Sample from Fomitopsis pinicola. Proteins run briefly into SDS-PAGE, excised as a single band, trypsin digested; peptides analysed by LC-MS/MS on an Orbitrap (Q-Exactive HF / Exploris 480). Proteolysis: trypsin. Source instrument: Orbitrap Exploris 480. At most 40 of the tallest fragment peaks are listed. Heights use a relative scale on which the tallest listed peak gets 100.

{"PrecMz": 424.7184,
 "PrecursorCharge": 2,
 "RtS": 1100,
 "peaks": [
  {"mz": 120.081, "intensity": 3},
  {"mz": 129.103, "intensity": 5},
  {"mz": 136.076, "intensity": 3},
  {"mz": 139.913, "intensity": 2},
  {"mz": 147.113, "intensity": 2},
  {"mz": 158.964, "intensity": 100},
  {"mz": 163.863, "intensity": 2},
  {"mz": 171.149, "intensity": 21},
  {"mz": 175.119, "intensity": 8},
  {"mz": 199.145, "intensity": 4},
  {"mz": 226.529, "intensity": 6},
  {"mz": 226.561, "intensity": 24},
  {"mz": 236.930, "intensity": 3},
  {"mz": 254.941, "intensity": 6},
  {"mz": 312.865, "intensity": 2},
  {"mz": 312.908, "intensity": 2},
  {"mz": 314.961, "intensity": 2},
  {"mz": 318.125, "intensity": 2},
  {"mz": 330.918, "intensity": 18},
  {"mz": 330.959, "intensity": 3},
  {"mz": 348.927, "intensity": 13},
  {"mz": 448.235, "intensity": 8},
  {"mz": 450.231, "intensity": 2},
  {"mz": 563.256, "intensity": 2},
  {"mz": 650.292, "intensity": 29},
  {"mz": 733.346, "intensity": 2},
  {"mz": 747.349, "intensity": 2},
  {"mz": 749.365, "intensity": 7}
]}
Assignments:
y1 175.119
y3 448.235
y4 563.256
y5 650.292
y6 749.365
b2 199.145
y2-NH3 318.125
a2 171.149
Putative peptide: VVSDLC[Carbamidomethyl]R - almost certain, 99%
Modifications: carbamidomethylation on C6 | Chemical formula: C34H61N11O12S | Monoisotopic mass: 847.4222 Da | Explained intensity: 29% | Bonds covered: 5 of 6 | Observed mass: 847.422 Da | Order taken from the database: L5-C6